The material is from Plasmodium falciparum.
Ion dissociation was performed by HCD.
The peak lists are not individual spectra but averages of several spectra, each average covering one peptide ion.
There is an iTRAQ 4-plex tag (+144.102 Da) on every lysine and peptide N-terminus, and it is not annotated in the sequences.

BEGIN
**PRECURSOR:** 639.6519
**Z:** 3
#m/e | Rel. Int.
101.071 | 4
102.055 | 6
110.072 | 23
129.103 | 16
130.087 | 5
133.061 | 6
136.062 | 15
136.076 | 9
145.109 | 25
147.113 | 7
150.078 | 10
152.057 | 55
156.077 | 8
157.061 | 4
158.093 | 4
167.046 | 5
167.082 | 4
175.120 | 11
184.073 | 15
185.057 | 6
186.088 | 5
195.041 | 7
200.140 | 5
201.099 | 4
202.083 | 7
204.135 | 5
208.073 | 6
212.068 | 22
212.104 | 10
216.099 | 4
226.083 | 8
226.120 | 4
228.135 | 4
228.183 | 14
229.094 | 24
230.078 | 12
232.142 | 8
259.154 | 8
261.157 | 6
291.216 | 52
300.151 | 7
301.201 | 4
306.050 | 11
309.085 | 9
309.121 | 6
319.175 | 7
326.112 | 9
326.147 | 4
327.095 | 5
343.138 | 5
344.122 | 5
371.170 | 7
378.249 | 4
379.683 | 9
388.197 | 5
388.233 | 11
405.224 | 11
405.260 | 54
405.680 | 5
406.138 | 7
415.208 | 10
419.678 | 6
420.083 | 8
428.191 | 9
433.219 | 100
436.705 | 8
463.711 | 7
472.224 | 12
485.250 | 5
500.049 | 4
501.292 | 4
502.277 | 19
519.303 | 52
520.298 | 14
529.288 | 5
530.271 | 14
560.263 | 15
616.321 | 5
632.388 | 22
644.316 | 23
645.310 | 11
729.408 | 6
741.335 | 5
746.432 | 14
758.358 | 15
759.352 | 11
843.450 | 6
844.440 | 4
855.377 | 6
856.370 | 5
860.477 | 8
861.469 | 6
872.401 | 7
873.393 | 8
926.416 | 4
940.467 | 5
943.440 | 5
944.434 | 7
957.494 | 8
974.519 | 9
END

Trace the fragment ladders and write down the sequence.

Precursor at m/z 639.6519 and 3+, hence neutral mass 1915.934 Da.

y-ion ladder, read starting at the C-terminus, from H2O plus a proton (19.018):
y1 291.216: +272.198 = K(+144.10)
y2 405.260: +114.044 = N
y3 519.303: +114.043 = N
y4 632.388: +113.085 = L/I
y5 746.432: +114.044 = N
y6 860.477: +114.045 = N
y7 974.519: +114.042 = N
Taking the last y ion from MH+ leaves 942.42 = an unassigned stretch

b series, read from the N-terminus, starting from a proton (1.007):
b1 232.142: +231.135 = S with the terminal +144.10
b2 319.175: +87.033 = S
b3 433.219: +114.044 = N
b4 530.271: +97.052 = P
b5 644.316: +114.045 = N
b6 758.358: +114.042 = N
b7 872.401: +114.043 = N
b8 943.440: +71.039 = A

The matched peptide is SSNPNNNANNNLNNK, calculated mass 1915.934 Da. These steps cannot tell L from I.

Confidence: 99%
Fragment annotation: 291.22 y1; 405.26 y2; 519.30 y3; 632.39 y4; 746.43 y5; 860.48 y6; 974.52 y7; 232.14 b1; 319.18 b2; 433.22 b3; 530.27 b4; 644.32 b5; 758.36 b6; 872.40 b7; 943.44 b8; 388.23 y2-17; 501.29 y3-18; 502.28 y3-17; 729.41 y5-17; 843.45 y6-17; 957.49 y7-17; 415.21 b3-18; 741.34 b6-17; 855.38 b7-17; 926.42 b8-17; 405.22 a3; 616.32 a5; 158.09 int NA-28; 184.07 int SN-18; 186.09 int NA; 200.14 int NL-28; 201.10 int NN-28; 202.08 int SN; 212.10 int NP; 228.14 int NL; 229.09 int NN; 326.15 int NPN; 343.14 int NNN; 145.11 whole tag; 520.30 y3+i; 645.31 b5+i; 759.35 b6+i; 844.44 y6-17+i; 856.37 b7-17+i; 861.47 y6+i; 873.39 b7+i